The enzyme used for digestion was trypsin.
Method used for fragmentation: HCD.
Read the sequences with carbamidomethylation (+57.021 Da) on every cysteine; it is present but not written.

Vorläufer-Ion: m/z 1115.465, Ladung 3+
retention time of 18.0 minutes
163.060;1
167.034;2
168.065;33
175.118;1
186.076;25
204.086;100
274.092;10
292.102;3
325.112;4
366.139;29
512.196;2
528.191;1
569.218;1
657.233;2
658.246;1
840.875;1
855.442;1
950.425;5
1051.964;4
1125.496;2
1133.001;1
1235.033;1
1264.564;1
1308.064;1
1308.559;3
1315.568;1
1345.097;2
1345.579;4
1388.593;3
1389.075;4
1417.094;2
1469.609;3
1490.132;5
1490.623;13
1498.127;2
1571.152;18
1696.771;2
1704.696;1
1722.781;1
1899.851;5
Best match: unidentified